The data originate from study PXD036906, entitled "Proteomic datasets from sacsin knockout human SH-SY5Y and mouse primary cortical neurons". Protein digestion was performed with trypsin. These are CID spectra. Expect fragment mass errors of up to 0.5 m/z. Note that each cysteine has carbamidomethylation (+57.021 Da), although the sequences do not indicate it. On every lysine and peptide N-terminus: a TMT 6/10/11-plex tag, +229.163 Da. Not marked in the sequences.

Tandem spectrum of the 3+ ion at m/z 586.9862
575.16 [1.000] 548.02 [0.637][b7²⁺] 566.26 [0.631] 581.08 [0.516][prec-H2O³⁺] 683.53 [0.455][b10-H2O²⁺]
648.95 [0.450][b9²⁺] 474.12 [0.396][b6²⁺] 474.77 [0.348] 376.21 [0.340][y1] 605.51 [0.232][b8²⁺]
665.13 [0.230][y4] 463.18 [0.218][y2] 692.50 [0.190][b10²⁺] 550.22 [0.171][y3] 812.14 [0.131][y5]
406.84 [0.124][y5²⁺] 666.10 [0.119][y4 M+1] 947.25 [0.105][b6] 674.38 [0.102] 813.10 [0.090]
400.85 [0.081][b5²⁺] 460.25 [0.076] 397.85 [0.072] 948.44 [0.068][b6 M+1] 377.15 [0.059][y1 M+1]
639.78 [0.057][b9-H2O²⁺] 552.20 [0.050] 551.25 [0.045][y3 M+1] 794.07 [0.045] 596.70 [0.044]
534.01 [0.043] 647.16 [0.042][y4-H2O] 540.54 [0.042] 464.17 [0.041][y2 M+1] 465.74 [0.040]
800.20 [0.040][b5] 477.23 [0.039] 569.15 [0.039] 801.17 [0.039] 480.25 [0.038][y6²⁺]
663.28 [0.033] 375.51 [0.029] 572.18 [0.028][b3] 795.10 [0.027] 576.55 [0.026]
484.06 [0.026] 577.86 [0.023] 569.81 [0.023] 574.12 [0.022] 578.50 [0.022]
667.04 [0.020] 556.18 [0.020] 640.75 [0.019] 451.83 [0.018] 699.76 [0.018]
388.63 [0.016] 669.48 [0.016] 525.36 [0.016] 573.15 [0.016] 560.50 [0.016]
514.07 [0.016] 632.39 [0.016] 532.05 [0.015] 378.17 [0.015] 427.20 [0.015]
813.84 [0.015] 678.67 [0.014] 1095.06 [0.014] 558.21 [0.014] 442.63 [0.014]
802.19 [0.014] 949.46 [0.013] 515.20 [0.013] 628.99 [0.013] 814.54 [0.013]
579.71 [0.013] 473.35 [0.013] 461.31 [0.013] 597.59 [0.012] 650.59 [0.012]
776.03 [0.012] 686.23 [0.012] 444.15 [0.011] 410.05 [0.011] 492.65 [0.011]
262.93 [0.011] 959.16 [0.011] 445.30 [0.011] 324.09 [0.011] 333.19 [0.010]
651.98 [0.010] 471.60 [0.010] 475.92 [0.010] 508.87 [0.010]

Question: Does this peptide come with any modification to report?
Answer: None to report.

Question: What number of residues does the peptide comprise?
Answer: Its length is 11 residues.

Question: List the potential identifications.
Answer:
#1 TIQNNFFDSSK: 99%